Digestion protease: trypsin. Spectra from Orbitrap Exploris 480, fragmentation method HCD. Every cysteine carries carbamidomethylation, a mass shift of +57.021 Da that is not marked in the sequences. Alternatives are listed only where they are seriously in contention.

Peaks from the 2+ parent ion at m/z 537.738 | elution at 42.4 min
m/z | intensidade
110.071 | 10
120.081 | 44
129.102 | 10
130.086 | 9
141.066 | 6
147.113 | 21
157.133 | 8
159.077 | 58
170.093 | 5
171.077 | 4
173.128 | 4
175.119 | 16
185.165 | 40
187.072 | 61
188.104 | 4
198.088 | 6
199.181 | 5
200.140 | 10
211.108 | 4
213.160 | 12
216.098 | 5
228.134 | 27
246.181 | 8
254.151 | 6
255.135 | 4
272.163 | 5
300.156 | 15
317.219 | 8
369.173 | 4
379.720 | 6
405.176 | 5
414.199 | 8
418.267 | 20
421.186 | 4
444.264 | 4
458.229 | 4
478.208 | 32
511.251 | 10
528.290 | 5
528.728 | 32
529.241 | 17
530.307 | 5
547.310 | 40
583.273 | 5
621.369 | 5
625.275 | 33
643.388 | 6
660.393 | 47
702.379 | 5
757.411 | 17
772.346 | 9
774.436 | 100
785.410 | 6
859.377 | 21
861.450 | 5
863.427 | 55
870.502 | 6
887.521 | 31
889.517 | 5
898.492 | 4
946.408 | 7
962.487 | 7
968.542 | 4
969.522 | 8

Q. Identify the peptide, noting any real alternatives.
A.
#1 QSSFFGMDR (confident, 99%)

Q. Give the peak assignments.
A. 120.081 immonium F | 625.275 y5 | 528.728 p-H2O++ | 478.208 y4 | 859.377 y7 | 175.119 y1 | 772.346 y6 | 946.408 y8 | 198.088 b2-H2O | 216.098 b2 | 188.104 a2 | 421.186 y3

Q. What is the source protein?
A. GDP-fucose protein O-fucosyltransferase 1 (Pofut1, Q91ZW2), residues 377 to 385.

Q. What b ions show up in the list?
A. b2.